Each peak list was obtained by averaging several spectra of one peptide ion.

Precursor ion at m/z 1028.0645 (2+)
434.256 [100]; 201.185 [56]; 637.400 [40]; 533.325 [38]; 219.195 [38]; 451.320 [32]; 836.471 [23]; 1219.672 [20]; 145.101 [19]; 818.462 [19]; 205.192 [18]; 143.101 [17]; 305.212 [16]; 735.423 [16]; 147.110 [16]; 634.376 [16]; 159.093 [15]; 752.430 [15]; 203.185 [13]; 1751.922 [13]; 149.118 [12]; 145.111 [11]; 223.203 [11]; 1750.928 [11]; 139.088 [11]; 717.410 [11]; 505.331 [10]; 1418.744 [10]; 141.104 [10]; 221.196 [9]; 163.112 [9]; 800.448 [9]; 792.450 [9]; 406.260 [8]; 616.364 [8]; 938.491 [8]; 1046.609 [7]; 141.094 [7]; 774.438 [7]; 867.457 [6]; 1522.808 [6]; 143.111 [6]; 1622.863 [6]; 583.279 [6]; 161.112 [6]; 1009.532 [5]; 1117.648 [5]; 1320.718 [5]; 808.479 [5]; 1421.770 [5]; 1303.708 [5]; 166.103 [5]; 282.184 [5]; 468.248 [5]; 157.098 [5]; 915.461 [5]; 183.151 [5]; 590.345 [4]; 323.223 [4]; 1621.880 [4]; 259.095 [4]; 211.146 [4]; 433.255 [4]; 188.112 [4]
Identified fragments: 451.320 (y1); 637.400 (y2); 752.430 (y3); 867.457 (y4); 938.491 (y5); 1009.532 (y6); 1219.672 (y8); 1320.718 (y9); 1421.770 (y10); 1522.808 (y11); 1621.880 (y12); 434.256 (b1); 533.325 (b2); 634.376 (b3); 735.423 (b4); 836.471 (b5); 1046.609 (b7); 1117.648 (b8); 1303.708 (b10); 1418.744 (b11); 616.364 (b3-H2O); 717.410 (b4-H2O); 818.462 (b5-H2O); 406.260 (a1); 505.331 (a2); 808.479 (a5); 183.151 (int(PL-CO)); 211.146 (int(PL)); 282.184 (int(PLA)); 468.248 (int(PLAAD)); 583.279 (int(PLAADD)); 159.093 (imm(W)); 305.212 (intact tag); 1622.863 (y12 M+1)
Match: [+304.2054]-EVTTTPLAADDWK[+304.2054]
How sure: firm, 99%
Other possibilities: n/a
Matched intensity: 58%
Protein's organism: Escherichia coli
Order not shown by the fragments: P6-L7

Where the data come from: Sample species: Escherichia coli. Fragmentation method: HCD.